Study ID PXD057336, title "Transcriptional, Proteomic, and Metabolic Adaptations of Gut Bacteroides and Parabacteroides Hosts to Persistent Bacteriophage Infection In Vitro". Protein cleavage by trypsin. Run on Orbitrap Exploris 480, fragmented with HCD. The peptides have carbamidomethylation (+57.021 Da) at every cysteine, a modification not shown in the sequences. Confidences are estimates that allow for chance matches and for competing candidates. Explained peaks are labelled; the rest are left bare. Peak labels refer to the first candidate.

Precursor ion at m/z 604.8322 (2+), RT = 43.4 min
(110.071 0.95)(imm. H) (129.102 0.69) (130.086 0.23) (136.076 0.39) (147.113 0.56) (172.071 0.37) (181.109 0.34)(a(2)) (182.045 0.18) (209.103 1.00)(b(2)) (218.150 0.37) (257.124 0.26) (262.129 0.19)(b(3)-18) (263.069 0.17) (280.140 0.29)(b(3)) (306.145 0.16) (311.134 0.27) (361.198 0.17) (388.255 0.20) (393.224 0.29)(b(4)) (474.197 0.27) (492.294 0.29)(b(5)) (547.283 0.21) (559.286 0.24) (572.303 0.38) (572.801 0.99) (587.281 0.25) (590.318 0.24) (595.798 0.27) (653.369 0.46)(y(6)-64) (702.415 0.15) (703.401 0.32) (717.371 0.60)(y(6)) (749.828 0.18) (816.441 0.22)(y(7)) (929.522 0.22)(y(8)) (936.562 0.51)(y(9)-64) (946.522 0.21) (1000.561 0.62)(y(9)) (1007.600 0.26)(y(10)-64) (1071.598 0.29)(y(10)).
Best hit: HAALVPM[Oxidation]QVAR, 0.99
PTMs: oxidation on M7
Molecular formula: C52H89N17O14S
Precursor mass error: +0.2 ppm
Intensity explained: 46%
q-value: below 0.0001
Neutral mass: 1207.650 Da
Order taken from the database: P6-R11